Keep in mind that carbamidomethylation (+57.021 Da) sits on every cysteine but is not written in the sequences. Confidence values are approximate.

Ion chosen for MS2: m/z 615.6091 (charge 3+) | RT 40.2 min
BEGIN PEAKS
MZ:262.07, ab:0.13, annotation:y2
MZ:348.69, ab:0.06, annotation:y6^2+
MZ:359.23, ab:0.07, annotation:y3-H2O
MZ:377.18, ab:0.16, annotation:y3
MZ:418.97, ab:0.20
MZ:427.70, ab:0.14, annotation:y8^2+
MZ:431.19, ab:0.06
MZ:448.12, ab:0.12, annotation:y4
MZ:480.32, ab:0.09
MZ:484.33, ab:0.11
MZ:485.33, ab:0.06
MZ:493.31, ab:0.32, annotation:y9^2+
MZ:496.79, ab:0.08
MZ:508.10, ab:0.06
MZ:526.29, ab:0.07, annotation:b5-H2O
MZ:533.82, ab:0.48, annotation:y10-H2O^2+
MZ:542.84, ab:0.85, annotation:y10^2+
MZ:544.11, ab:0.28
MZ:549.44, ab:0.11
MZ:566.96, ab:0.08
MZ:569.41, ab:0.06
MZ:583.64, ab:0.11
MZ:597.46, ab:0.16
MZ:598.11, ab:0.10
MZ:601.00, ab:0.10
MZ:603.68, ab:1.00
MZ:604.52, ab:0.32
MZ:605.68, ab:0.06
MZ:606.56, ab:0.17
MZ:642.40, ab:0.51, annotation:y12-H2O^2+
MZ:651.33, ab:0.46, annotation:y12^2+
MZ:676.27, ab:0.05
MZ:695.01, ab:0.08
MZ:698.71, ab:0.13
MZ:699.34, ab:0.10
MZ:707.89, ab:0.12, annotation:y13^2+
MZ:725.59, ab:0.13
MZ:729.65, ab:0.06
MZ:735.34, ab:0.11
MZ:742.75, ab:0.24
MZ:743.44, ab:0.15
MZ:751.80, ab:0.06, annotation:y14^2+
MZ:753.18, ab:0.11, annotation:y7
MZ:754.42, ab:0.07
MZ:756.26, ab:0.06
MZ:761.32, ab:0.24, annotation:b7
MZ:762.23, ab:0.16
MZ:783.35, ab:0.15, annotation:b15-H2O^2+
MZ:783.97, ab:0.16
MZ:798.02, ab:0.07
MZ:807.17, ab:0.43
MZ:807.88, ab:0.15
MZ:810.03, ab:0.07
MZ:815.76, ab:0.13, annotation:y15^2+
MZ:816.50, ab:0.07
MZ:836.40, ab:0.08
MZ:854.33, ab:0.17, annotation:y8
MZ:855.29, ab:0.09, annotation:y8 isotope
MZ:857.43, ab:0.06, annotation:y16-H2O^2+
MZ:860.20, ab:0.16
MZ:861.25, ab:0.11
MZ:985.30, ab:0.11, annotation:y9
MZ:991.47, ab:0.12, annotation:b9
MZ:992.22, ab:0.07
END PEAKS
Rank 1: ITESIGCVMTGM[+15.9949]TADSR 99%
Modified residues: oxidation on M12
Formula: C72H125N21O29S3
Theoretical neutral mass: 1843.8114 Da
Explained intensity: 44%
Bonds covered: 12 of 16
Species: Mus musculus
Observed mass: 1843.805 Da
Residues whose order the peaks leave open: I1-T2, G6-C7, M12-T13, S16-R17

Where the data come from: Sample: Mus musculus. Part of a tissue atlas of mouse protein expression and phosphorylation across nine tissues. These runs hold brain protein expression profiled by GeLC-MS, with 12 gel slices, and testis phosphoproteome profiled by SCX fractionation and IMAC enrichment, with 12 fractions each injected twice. Conditions of this sample: run type: fraction series; material: testis; extract: phosphopeptides, SCX-IMAC enrichment; fraction: 6. Cleaved with trypsin. Instrument: LTQ Orbitrap (fragmentation by CID). Fragments were measured at unit resolution, so match them within 0.5 m/z.